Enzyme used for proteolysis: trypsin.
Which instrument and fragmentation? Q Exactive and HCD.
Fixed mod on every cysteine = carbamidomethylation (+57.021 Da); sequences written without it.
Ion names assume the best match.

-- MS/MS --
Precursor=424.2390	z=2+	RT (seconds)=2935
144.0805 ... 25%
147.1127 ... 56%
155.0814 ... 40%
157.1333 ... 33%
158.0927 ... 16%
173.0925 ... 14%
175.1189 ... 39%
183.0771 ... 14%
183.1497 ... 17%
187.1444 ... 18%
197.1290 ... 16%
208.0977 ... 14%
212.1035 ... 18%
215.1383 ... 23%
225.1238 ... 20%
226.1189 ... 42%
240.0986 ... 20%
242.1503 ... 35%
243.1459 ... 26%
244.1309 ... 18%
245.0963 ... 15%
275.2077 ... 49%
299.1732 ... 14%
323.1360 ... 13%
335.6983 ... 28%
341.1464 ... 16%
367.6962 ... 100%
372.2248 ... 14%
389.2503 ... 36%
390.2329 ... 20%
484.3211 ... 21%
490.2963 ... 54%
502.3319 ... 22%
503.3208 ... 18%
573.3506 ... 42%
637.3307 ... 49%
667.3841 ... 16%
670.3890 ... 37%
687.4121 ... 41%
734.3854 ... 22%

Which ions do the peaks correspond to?
y1-NH3 (158.0927); y1 (175.1189); a2 (183.1497); y6-CH4SO++ (335.6983); y6++ (367.6962); y3-NH3 (372.2248); y3 (389.2503); y4 (490.2963); y5 (637.3307); y6-CH4SO (670.3890); y6 (734.3854)

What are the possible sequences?
  LPM[+15.9949]TITR: 99%

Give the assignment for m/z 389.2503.
m/z 389.2503 is assigned as y3, that is, the last 3 residues (ITR), charge 1+.

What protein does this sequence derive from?
ATP-binding cassette, subfamily G (WHITE), member 3-like 3 (Abcg3l2, A0A0G2JTZ9), residues 148 to 154; the same sequence is also encoded elsewhere (other genes: 4).

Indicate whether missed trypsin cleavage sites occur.
Zero.